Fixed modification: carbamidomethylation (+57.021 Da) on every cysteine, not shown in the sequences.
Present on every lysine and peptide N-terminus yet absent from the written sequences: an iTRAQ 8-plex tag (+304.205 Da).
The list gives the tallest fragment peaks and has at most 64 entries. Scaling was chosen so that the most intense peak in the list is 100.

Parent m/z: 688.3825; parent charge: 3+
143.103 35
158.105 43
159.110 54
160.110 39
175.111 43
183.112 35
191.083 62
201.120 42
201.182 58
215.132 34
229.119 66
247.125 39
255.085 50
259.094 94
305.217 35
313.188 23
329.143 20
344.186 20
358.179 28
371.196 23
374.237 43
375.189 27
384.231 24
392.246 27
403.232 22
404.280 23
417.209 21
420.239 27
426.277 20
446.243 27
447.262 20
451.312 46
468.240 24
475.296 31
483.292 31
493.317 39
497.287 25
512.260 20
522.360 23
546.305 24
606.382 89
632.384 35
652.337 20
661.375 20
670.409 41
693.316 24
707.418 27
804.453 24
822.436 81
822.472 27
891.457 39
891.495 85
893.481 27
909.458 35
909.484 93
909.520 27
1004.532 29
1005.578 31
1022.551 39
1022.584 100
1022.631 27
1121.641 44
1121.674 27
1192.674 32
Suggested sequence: STLTDSLVAAAGIIAQEV
Probability correct: 99%
Close rivals: none
Mass error: -10.1 ppm
Share of listed intensity explained: 28%
Bond coverage: 10 of 17
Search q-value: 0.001
Observed mass: 2062.126 Da
Order not fixed by the main ion series: T2-L3, A10-A15, E17-V18
Annotation: 247.125 -> y2 | 375.189 -> y3 | 392.246 -> b1 | 606.382 -> b3 | 707.418 -> b4 | 822.436 -> b5 | 909.484 -> b6 | 1022.551 -> b7 | 1121.641 -> b8 | 1192.674 -> b9 | 229.119 -> y2-H2O | 804.453 -> b5-H2O | 891.457 -> b6-H2O | 313.188 -> int IAQ | 329.143 -> int AQE

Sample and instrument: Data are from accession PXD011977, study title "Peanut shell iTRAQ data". Sample: Arachis hypogaea. The sample: run type: fraction series; material: shell; extract: high-pH reversed-phase peptide fraction; itraq channels: mixed treatment conditions. Digest: trypsin. These spectra were measured on TripleTOF 5600.